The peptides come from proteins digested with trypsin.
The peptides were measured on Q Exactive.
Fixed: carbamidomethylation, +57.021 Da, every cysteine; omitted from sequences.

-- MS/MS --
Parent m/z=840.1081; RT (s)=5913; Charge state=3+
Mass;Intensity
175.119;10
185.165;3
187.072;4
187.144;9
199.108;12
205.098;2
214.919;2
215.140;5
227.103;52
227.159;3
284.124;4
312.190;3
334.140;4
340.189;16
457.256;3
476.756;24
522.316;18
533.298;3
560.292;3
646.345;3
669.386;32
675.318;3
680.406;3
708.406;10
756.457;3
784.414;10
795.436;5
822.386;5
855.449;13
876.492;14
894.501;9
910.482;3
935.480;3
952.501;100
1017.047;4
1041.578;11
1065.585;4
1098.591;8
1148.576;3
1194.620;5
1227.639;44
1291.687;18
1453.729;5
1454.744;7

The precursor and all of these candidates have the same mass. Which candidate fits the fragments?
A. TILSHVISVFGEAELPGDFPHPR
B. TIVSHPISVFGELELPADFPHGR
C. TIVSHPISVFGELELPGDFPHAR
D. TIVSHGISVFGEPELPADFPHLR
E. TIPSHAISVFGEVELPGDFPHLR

D.

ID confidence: 0.99
Ions assigned:
175.119 y1
187.072 internal GE
187.144 a2
199.108 internal EP-CO
205.098 internal FG
215.140 b2
227.103 internal EP
284.124 internal GEP
334.140 internal FGE
340.189 internal PEL
476.756 y8 2+
522.316 y4
533.298 y9 2+
646.345 y11 2+
669.386 y5
680.406 a7
708.406 b7
784.414 y6
795.436 b8
855.449 y7
876.492 b9-H2O
894.501 b9
935.480 y8-NH3
952.501 y8
1041.578 b10
1065.585 y9
1098.591 b11
1194.620 y10
1227.639 b12
1291.687 y11
1453.729 b14
1454.744 b14 M+1